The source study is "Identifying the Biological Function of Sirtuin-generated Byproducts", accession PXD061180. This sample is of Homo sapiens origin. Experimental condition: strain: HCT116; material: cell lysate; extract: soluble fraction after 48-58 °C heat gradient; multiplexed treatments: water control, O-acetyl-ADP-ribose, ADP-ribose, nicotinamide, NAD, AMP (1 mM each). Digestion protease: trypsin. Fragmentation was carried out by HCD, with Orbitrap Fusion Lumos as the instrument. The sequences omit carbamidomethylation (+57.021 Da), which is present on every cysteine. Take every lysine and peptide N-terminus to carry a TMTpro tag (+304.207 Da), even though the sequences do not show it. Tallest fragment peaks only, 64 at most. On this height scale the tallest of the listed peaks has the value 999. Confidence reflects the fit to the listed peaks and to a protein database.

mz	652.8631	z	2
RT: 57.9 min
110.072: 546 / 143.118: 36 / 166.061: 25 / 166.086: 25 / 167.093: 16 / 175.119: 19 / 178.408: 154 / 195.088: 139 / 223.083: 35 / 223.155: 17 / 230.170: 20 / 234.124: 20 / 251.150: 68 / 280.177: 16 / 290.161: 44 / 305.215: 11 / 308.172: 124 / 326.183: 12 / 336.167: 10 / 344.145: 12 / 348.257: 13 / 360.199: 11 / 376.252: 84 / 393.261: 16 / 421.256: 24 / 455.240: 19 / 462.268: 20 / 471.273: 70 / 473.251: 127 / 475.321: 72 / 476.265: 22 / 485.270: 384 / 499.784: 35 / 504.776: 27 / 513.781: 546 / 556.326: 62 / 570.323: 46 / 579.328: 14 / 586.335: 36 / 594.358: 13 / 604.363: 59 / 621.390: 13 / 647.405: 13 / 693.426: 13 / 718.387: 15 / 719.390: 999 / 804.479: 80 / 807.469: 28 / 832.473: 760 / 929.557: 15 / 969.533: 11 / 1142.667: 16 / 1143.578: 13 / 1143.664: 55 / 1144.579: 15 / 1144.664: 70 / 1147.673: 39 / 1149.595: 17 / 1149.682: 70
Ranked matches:
* AVEDIHGLF (firm)
Modified residues: only the fixed ones; Molecular formula: C54[13C]7H94N12[15N]2O17; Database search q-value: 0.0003; Source protein: Eukaryotic translation initiation factor 3 subunit A (EIF3A, Q14152); Protein positions: 252-260; Organism: Homo sapiens; Observed mass: 1303.712 Da; Termini: one end was not made by the enzyme; Stretches of unproven order: none
Fragment assignments: H immonium (110.072) | y1 (166.086) | internal HG-CO (167.093) | internal HG (195.088) | internal IH-CO (223.155) | internal IH (251.150) | intact tag (305.215) | internal IHG (308.172) | internal VED (344.145) | a1 (348.257) | b1 (376.252) | internal IHGL (421.256) | y4-H2O (455.240) | y4 (473.251) | b2 (475.321) | b6-H2O^2 (476.265) | b6^2 (485.270) | b7-H2O^2 (504.776) | b7^2 (513.781) | b8^2 (570.323) | y5 (586.335) | b3 (604.363) | b4 (719.390) | a5 (804.479) | b5 (832.473) | b6 (969.533)